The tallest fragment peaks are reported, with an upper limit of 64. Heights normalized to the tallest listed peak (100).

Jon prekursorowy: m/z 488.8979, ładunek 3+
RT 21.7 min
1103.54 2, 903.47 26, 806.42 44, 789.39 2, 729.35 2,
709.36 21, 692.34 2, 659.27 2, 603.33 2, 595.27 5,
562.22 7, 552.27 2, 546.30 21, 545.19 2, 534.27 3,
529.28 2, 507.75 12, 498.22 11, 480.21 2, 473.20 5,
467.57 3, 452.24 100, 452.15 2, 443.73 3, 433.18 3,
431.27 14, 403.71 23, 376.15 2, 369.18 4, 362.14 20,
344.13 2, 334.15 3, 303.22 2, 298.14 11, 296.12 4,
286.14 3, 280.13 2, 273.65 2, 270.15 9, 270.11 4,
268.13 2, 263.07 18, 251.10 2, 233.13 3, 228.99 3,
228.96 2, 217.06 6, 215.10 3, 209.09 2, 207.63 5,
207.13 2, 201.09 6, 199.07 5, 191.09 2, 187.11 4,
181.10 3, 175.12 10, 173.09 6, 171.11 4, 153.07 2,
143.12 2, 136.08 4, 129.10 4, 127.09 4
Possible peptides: {"M(ox)DVAEPPYDQKR": 0.99}
PTMs: oxidation on M1
Precursor mass error: +0.3 ppm
Matched intensity: 86%
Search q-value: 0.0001
Measured neutral mass: 1463.672 Da
Residues whose order the peaks leave open: M1-D2
Annotated peaks:
136.08  Y immonium
143.12  int(VA-CO)
171.11  int(VA)
173.09  int(AE-CO)
175.12  y1
187.11  int(DV-CO)
199.07  b2-CH4SO
201.09  int(AE)
207.63  y3-NH3++
215.10  int(DV)
263.07  b2
273.65  y4++
286.14  int(DVA)
298.14  b3-CH4SO
303.22  y2
334.15  a3
344.13  b3-H2O
362.14  b3
369.18  b4-CH4SO
376.15  int(PYD)
403.71  y6++
431.27  y3
433.18  b4
443.73  y7-NH3++
452.24  y7++
467.57  precursor-CH4SO+++
473.20  int(PPYD)
498.22  b5-CH4SO
507.75  y8-H2O++
546.30  y4
552.27  y9++
562.22  b5
595.27  b6-CH4SO
659.27  b6
692.34  y5-NH3
709.36  y5
729.35  int(PPYDQK)
789.39  y6-NH3
806.42  y6
903.47  y7
1103.54  y9

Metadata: Sample conditions: organism: Metallosphaera javensis; material: whole cells; treatment: none (host monoculture). Cleaved with trypsin. Fragmentation by HCD; spectra measured on Orbitrap Exploris 480.